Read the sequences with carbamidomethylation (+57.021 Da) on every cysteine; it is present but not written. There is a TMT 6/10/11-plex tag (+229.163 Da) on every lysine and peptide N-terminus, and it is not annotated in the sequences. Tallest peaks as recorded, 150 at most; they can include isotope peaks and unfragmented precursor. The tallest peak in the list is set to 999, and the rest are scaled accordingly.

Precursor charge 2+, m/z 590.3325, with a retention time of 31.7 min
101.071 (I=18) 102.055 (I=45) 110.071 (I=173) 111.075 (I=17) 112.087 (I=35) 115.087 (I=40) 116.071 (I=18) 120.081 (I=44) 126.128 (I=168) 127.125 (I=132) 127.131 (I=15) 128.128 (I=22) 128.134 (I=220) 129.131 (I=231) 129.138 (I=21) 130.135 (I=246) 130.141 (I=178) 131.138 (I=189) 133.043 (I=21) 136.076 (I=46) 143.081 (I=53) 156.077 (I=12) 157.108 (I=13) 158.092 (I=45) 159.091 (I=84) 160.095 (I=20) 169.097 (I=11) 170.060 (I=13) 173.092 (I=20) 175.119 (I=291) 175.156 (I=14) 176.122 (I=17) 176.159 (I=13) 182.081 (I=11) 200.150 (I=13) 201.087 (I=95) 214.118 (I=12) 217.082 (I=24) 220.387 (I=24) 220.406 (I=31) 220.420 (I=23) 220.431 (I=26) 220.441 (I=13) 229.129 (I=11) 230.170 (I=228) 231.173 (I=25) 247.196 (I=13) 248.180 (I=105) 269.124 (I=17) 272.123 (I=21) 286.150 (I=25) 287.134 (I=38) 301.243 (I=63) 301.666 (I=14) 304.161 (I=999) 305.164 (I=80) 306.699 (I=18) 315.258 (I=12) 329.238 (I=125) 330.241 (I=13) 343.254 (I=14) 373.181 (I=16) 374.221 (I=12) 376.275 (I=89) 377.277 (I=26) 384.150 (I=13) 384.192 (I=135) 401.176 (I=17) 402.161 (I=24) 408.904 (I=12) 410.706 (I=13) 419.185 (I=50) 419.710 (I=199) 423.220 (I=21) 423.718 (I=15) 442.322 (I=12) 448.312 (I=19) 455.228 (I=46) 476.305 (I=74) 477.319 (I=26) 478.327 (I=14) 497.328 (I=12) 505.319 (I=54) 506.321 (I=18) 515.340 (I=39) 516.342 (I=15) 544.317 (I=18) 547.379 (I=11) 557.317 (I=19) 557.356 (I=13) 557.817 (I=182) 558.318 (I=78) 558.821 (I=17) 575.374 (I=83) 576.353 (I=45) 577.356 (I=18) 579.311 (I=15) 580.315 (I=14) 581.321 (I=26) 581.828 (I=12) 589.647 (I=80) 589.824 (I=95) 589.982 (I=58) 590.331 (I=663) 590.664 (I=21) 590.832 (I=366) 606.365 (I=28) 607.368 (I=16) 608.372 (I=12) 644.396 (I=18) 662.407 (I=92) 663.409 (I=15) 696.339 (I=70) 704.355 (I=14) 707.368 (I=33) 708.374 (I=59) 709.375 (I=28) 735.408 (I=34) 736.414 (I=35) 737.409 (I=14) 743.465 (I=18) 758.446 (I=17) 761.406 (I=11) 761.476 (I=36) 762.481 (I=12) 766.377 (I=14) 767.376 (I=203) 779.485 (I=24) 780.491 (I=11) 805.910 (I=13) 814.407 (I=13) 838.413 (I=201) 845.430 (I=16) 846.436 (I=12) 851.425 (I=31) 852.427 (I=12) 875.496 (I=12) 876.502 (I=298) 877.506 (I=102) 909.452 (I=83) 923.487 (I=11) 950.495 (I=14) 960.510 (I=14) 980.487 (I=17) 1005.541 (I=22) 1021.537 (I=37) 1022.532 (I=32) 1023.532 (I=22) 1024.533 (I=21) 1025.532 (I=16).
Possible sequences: {"VFVSVN[+0.9840]ER": "high, 99%"}
Calculated mass: 1178.6498 Da
Mass error: +0.5 ppm
Cleavages seen: 7 of 7
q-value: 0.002
Organism: Oceanidesulfovibrio marinus
Order not shown by the fragments: none
Assignments: y2 (304.161) | parent(2+) (590.331) | parent(2+) iso1 (590.832) | b6 (876.502) | y1 (175.119) | reporter ion (130.135) | reporter ion (129.131) | whole tag (230.170) | reporter ion (128.134) | reporter ion (131.138) | reporter ion (130.141) | reporter ion (126.128) | reporter ion (127.125) | b1 (329.238) | b6 iso1 (877.506) | b4 (662.407) | b3 (575.374) | y2 iso1 (305.164) | b2 (476.305) | a1 (301.243) | y3 (419.185) | E immonium (102.055) | y1-17 (158.092) | F immonium (120.081) | y2-17 (287.134) | b5 (761.476) | R-17 immonium (112.087) | y7 (851.425) | parent-18(2+) (581.321) | whole tag iso1 (231.173) | y2-18 (286.150) | y3-17 (402.161) | reporter ion (128.128) | b7 (1005.541) | reporter ion (129.138) | a2 (448.312) | b4-18 (644.396) | b5-18 (743.465) | y1 iso1 (176.122) | y3-18 (401.176) | reporter ion (127.131) | b4 iso1 (663.409) | y6 (704.355) | b1 iso1 (330.241) | y1-18 (157.108) | y7 iso1 (852.427) | b5 iso1 (762.481) | a3 (547.379)

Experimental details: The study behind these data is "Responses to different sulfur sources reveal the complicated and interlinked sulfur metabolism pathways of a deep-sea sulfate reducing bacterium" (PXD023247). Organism of origin: Oceanidesulfovibrio marinus. Digestion enzyme: trypsin. Note that the data were acquired on Q Exactive Plus with HCD fragmentation.